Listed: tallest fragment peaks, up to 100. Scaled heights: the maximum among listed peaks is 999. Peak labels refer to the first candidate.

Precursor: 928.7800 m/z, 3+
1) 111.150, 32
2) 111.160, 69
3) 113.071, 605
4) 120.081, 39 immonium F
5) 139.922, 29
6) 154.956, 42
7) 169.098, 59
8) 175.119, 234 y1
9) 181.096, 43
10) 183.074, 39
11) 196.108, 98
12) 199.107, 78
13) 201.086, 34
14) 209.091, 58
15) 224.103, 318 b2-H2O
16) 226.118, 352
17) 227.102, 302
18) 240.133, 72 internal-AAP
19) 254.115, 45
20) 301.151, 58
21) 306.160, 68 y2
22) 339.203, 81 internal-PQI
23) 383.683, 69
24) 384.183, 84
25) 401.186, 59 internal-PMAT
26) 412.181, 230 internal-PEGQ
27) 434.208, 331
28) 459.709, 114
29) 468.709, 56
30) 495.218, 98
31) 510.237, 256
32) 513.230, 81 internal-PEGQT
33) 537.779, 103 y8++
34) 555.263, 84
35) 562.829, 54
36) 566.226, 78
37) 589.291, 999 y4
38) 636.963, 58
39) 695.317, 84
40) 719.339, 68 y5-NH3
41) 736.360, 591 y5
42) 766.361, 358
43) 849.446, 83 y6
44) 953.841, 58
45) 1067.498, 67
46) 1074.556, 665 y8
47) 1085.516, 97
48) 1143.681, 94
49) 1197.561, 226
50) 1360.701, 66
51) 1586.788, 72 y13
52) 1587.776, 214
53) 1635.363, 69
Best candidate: [Acetyl]-AQPEPMATSTAAPEGQTPQIFPWMR, 90%
Mass error: +4.8 ppm
Share of listed intensity explained: 45%
Bond coverage: 7 of 24
Protein: Homeobox protein Hox-B5 (HOXB5, P09067)
Protein positions: 157-181
Measured neutral mass: 2783.318 Da

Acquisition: The sample was taken from Homo sapiens. Peptides were produced with trypsin as the protease. Method used for fragmentation: HCD.